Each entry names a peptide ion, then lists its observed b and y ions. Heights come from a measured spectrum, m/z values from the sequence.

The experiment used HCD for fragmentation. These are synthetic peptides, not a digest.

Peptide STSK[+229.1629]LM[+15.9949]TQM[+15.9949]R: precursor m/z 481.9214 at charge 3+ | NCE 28
175.119	12	y1
189.087	33	b2
317.192	21	b4++
373.734	10	b5++
406.194	15	y6++
447.252	15	b6++
450.213	13	y3
551.261	68	y4
584.823	24	y7++
628.339	100	y8++
633.377	29	b4
698.296	41	y5
746.461	8	b5
811.380	20	y6

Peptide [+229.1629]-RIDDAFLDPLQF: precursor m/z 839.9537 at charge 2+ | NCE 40
166.086	12	y1
294.145	7	y2
386.271	8	b1
474.261	31	b6++
499.355	2	b2
504.282	3	y4
530.803	12	b7++
588.317	100	b8++
614.382	20	b3
636.843	9	b9++
693.385	1	b10++
729.409	38	b4
800.446	11	b5
947.515	18	b6
1060.599	7	b7
1175.626	50	b8
1272.679	1	b9
1385.763	2	b10

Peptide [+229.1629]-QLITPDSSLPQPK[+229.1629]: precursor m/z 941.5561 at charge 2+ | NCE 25
358.229	29	b1
376.276	4	y1
471.313	38	b2
473.328	100	y2
584.397	68	b3
599.337	3	y9++
601.387	2	y3
649.861	3	y10++
685.445	85	b4
698.440	93	y4
762.945	2	y12++
811.524	8	y5
897.524	33	b6
984.556	5	b7
985.588	33	y7
1071.588	11	b8
1100.615	3	y8
1184.672	46	b9
1197.668	61	y9
1281.725	2	b10
1298.715	39	y10
1409.784	33	b11
1411.799	20	y11
1524.883	13	y12

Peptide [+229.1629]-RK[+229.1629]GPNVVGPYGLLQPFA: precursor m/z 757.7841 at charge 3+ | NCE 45
237.123	48	y2
334.176	35	y3
386.271	5	b1
400.779	1	b3++
449.305	1	b4++
506.327	23	b5++
555.861	29	b6++
605.395	23	b7++
633.906	66	b8++
682.432	14	b9++
763.964	39	b10++
792.475	100	b11++
849.017	13	b12++
905.559	2	b13++
969.588	2	b14++
1011.646	3	b5
1110.715	4	b6
1209.783	3	b7
1266.805	6	b8
1583.942	2	b11

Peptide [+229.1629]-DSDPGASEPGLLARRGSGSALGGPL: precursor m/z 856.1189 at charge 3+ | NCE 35
229.155	45	y2
286.176	7	y3
343.198	3	y4
345.197	18	b1
432.229	6	b2
456.282	1	y5
547.256	100	b3
701.330	7	b5
772.367	6	b6
789.957	41	y17++
798.415	1	b14++
854.479	1	y18++
859.399	5	b7
971.527	2	y11
988.442	10	b8
1010.550	63	y22++
1111.580	3	y24++
1112.580	1	b21++
1169.601	1	b23++

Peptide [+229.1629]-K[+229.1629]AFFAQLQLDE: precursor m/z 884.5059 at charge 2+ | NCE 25
148.060	2	y1
263.087	3	y2
376.171	3	y3
504.230	6	y4
512.323	3	b5++
576.352	20	b6++
587.428	3	b1
617.314	3	y5
632.895	28	b7++
658.465	2	b2
696.924	100	b8++
745.373	2	y6
753.466	61	b9++
805.534	3	b3
810.979	73	b10++
816.410	2	y7
952.602	4	b4
1023.639	4	b5
1151.698	9	b6
1264.782	11	b7
1392.840	4	b8

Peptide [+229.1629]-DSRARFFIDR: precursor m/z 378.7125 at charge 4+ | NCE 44
175.119	100	y1
272.494	4	b5+++
290.146	22	y2
294.669	10	b3++
330.187	2	b4++
345.197	60	b1
389.884	3	y9+++
403.230	20	y3
408.238	1	b5++
427.238	1	y6++
432.229	4	b2
462.756	6	y7++
550.298	8	y4
659.367	4	b4
697.367	5	y5

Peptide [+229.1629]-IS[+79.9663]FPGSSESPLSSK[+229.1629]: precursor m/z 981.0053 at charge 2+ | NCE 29
343.254	59	b1
376.276	46	y1
463.308	23	y2
510.253	32	b2
550.340	25	y3
652.848	11	y11++
657.321	28	b3
760.477	42	y5
811.395	4	b5
847.509	39	y6
976.551	12	y7
1063.583	14	y8
1150.615	8	y9
1207.637	6	y10
1304.690	100	y11
1451.758	29	y12

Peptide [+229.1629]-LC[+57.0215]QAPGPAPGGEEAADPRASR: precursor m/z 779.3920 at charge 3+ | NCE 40
175.119	8	y1
245.148	1	y4++
262.151	2	y2
293.675	100	y5++
333.188	5	y3
343.254	7	b1
422.225	1	y8++
503.285	10	b2
586.342	35	y5
631.344	23	b3
656.816	3	y13++
701.369	2	y6
702.381	29	b4
799.433	2	b5
817.898	2	y17++
843.443	1	y8
856.455	20	b6
1024.545	7	b8
1312.624	2	y13

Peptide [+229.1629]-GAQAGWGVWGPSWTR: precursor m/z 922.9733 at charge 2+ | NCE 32
175.119	50	y1
276.167	13	y2
287.192	32	b1
358.229	50	b2
445.219	10	y7++
462.246	11	y3
486.287	77	b3
549.278	5	y4
557.324	57	b4
614.346	44	b5
646.331	21	y5
703.352	54	y6
800.425	42	b6
857.447	62	b7
889.432	53	y7
956.515	100	b8
988.500	13	y8
1045.521	55	y9
1142.594	45	b9
1199.616	37	b10
1231.601	18	y10
1288.622	58	y11
1359.659	43	y12
1383.701	10	b12
1487.718	24	y13
1558.755	13	y14
1670.828	13	b14